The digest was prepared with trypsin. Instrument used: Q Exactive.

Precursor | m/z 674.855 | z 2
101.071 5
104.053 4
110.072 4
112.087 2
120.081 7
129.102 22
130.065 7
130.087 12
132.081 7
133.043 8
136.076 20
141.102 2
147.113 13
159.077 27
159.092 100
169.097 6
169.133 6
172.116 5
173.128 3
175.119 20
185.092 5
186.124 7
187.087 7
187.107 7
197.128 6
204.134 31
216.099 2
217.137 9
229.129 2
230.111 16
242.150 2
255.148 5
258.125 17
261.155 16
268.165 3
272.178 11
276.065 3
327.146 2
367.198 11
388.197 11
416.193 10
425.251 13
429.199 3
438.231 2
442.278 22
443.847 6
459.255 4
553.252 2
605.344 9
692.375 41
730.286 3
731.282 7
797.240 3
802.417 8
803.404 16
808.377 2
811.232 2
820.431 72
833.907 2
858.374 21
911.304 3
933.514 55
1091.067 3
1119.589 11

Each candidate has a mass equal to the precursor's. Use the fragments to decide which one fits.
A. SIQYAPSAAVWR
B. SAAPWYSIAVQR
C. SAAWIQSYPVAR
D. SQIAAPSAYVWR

Answer: C
Per candidate, the matched b and y ions number 1 for A, 4 for B, 10 for C and 2 for D.

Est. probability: 0.99
What each peak is: Imm-Q 101.071; Imm-R-17 112.087; Imm-Y 136.076; b_2 159.077; Imm-W 159.092; PV-28 internal 169.133; y_1 175.119; PV internal 197.128; QS internal 216.099; y_2-17 229.129; b_3 230.111; IQ internal 242.150; AW internal 258.125; PVA internal 268.165; a_4 388.197; b_4 416.193; y_4-17 425.251; y_4 442.278; y_5 605.344; y_6 692.375; y_7-18 802.417; y_7-17 803.404; y_7 820.431; y_8 933.514; y_9 1119.589